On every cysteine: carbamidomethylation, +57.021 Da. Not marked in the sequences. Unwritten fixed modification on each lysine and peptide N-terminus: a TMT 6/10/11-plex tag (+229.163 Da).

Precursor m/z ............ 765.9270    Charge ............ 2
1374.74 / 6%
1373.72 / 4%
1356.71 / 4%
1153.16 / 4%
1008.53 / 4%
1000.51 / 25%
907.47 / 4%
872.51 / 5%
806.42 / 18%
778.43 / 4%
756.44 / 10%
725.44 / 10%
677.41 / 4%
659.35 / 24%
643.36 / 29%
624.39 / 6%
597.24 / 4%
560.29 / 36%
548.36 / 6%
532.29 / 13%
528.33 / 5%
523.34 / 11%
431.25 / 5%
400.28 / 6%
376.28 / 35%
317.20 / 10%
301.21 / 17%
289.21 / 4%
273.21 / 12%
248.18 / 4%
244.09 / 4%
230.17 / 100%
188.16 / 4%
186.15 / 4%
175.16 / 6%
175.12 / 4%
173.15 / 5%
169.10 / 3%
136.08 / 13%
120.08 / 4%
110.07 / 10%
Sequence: SNEVFTTFK
Est. probability: 99%
Formula: C65[13C]8H113N13[15N]2O20
Precursor mass error: -6.6 ppm
Bonds covered: 8 of 8
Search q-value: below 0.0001
Taxon: Danio rerio
Measured neutral mass: 1529.839 Da
Order not fixed by the main ion series: none
Ions assigned: y1 = 376.28; y2 = 523.34; y3 = 624.39; y4 = 725.44; y5 = 872.51; b1 = 317.20; b2 = 431.25; b3 = 560.29; b4 = 659.35; b5 = 806.42; b6 = 907.47; b7 = 1008.53; a1 = 289.21; a3 = 532.29; a5 = 778.43; immonium F = 120.08; whole tag = 230.17

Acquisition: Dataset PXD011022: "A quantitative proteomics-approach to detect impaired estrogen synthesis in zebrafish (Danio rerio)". Biological source: Danio rerio. Tissue homogenized in urea/thiourea/CHAPS/TEAB; TCEP reduction, iodoacetamide alkylation, overnight trypsin digestion; TMT-6plex labelling and pooling; nanoLC gradient 5–95% acetonitrile, data-dependent acquisition on Q Exactive. Sample conditions: material: testis; time: 21 days exposure. The peptides come from proteins digested with trypsin. For these measurements the instrument was Q Exactive.